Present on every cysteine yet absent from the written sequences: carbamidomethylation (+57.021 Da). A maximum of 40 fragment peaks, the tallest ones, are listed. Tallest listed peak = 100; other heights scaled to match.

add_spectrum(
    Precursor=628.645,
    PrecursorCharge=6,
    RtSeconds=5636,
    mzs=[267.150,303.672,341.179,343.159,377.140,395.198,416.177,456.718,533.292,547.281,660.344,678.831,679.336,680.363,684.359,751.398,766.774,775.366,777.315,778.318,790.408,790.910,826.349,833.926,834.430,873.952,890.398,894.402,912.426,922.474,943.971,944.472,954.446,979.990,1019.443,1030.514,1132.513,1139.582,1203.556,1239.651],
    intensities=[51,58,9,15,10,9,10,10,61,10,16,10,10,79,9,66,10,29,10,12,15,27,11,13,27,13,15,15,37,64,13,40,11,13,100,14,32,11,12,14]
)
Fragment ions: 456.72 y8^2+; 547.28 b10-H2O^2+; 660.34 y6; 678.83 b12-NH3^2+; 679.34 b12-NH3^2+ M+1; 775.37 y7; 790.41 y14^2+; 790.91 y14^2+ M+1; 833.93 y15^2+; 912.43 y8; 943.97 y17^2+; 1239.65 y11
Best candidate: QLEKVEGNVNFDNVFFGYSPDKTIIHDFSAHAK (prob. 60%)
Measured neutral mass: 3765.826 Da

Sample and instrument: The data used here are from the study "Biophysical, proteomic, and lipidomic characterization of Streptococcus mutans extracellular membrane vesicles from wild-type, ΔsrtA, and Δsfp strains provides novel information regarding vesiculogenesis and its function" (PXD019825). Sample species: Streptococcus mutans serotype C. The peptides come from proteins digested with trypsin. Spectra were acquired on Q Exactive HF.